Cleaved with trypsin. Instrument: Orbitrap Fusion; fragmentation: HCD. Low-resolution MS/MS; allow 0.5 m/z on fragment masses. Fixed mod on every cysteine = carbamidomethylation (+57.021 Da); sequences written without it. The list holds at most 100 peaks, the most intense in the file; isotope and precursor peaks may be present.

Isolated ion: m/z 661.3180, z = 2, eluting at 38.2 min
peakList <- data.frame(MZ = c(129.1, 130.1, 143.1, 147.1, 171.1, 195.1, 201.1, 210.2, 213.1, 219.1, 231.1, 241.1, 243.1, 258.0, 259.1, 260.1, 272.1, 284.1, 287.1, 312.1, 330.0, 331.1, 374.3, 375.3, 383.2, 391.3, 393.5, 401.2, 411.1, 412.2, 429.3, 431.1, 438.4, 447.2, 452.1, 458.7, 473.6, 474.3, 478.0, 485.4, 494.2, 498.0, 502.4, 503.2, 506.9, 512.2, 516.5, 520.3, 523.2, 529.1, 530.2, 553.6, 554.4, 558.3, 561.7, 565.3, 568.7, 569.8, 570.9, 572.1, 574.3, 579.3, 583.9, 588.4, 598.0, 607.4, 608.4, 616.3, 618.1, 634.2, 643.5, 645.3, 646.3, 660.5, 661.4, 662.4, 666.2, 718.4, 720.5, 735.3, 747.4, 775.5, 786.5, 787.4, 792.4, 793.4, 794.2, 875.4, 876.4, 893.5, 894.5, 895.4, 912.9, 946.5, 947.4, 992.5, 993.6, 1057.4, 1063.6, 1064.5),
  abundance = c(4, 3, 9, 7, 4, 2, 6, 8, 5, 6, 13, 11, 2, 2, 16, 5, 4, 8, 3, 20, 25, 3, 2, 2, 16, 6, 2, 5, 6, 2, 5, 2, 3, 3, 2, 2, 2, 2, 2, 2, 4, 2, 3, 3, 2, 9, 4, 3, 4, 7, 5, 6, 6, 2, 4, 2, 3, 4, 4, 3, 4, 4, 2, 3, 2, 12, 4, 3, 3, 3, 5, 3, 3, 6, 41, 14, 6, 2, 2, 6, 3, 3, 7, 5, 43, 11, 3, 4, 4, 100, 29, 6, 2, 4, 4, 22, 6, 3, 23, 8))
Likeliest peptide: EEAVTGQSEMLK, 99%
Mods: none; Elemental formula: C54H92N14O22S; Monoisotopic mass: 1320.6231 Da; Bonds covered: 9 of 11; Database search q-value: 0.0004; Measured neutral mass: 1320.621 Da
Marked peaks: y1-H2O+ = 129.1; y1+ = 147.1; a2+ = 231.1; b2-H2O+ = 241.1; y2-NH3+ = 243.1; b2+ = 259.1; b3-H2O+ = 312.1; b3+ = 330.0; y3+ = 391.3; a4+ = 401.2; b4-H2O+ = 411.1; b4+ = 429.3; y4-NH3+ = 503.2; b5-H2O+ = 512.2; y4+ = 520.3; y5+ = 607.4; y5+ 13C = 608.4; y6-NH3+ = 718.4; y6+ = 735.3; y7+ = 792.4; y7+ 13C = 793.4; y8-H2O+ = 875.4; y8+ = 893.5; y8+ 13C = 894.5; y9+ = 992.5; y9+ 13C = 993.6; y10+ = 1063.6; y10+ 13C = 1064.5